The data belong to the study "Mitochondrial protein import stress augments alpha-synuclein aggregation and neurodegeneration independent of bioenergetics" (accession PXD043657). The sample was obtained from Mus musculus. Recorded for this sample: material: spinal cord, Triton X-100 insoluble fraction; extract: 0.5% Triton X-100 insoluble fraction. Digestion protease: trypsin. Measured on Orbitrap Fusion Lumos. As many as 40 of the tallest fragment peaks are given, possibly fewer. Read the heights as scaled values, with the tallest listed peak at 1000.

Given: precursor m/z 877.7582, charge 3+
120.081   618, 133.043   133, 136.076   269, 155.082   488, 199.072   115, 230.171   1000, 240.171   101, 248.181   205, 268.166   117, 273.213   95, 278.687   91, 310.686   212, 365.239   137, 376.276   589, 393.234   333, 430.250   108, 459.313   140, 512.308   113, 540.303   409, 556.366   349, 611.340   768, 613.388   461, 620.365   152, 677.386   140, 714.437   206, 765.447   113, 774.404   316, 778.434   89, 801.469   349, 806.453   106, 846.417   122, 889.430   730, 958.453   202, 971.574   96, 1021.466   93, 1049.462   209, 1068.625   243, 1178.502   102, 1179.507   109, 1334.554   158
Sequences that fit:
1. [+229.1629]-YFAYDC[+57.0215]ESSFPGISTGPM[+15.9949]K[+229.1629] (99%)
Calculated monoisotopic mass: 2630.2439 Da; Share of listed intensity explained: 89%; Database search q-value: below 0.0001; Source protein: Laminin subunit beta-1 (Lamb1, P02469); Order taken from the database: S8-S14, P17-M18
Fragment matches:
- y1, 376.276
- y3, 620.365
- y3++, 310.686
- y4, 677.386
- y5, 778.434
- b1, 393.234
- b2, 540.303
- b3, 611.340
- b4, 774.404
- b5, 889.430
- b6, 1049.462
- b7, 1178.502
- y2-CH4SO, 459.313
- y3-CH4SO, 556.366
- y3-CH4SO++, 278.687
- y4-CH4SO, 613.388
- y5-CH4SO, 714.437
- y6-CH4SO, 801.469
- y8-CH4SO, 971.574
- y9-CH4SO, 1068.625
- b9-H2O, 1334.554
- a1, 365.239
- a2, 512.308
- a6, 1021.466
- internal PG, 155.082
- internal PGI, 268.166
- imm F, 120.081
- imm C(cam), 133.043
- imm Y, 136.076
- intact tag, 230.171
- b7 isotope, 1179.507